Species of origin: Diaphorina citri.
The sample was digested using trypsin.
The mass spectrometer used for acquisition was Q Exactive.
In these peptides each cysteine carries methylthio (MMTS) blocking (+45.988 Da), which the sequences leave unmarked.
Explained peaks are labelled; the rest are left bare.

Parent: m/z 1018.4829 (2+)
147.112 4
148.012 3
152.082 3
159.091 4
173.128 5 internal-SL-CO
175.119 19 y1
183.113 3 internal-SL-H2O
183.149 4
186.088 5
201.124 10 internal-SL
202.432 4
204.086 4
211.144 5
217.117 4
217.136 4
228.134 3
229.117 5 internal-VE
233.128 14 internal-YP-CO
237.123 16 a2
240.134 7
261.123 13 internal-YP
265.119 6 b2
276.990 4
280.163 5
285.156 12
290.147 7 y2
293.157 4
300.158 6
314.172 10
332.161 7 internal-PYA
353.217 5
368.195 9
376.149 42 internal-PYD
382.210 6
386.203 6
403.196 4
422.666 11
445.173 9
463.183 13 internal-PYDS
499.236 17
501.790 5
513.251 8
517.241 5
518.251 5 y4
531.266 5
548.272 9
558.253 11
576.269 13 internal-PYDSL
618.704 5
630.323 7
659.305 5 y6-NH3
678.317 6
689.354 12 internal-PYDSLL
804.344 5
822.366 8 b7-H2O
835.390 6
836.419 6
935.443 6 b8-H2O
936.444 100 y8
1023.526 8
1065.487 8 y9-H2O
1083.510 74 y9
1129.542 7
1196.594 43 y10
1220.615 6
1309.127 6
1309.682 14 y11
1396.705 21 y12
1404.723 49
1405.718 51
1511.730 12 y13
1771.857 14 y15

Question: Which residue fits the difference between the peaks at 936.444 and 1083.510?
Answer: The interval measures 147.066 and matches phenylalanine (F), residue mass 147.068.

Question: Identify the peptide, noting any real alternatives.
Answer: TYPYDSLLFPYASVEDR (prob. 99%)
Likely also present: NAVTMLPGGGIGPELMSYVK (2+, m/z 1017.52): 147.112 y1, 186.088 b2, 285.156 b3, 386.203 b4, 517.241 b5, 1404.723 y14